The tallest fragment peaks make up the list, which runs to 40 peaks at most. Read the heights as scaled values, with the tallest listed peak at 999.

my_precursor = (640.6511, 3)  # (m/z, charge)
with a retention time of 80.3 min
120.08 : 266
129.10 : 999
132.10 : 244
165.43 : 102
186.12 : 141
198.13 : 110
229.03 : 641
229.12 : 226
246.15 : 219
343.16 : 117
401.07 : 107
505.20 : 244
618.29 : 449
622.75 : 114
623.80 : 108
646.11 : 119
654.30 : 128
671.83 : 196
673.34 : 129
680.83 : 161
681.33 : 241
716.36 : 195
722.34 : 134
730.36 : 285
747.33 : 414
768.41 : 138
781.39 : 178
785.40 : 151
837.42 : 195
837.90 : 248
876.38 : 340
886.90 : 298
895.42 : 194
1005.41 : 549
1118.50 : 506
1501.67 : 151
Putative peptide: KC(cam)SELEEELKNVTNNL (almost certain)
Modified residues: carbamidomethylation on C2; Elemental formula: C79H134N22O31S; Mass error: +0.4 ppm; Matched intensity: 52%; Backbone bonds with an ion: 11 of 15; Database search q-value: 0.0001; Protein match: Tropomyosin alpha-3 chain (TPM3, P06753); Residues: 190-205
Peak assignments: 132.10: y1; 246.15: y2; 505.20: b4; 618.29: b5; 747.33: b6; 876.38: b7; 1005.41: b8; 1118.50: b9; 623.80: b10++; 680.83: b11++; 730.36: b12++; 837.90: b14++; 229.12: y2-NH3; 343.16: y3-NH3; 785.40: y7-NH3; 671.83: b11-H2O++; 681.33: b11++ isotope

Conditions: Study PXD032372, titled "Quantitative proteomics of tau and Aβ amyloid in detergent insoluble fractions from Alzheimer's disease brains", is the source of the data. The sample comes from Homo sapiens. Proteolytic enzyme: Lys-N. Instrument used: Orbitrap Eclipse. Fragmentation used: HCD.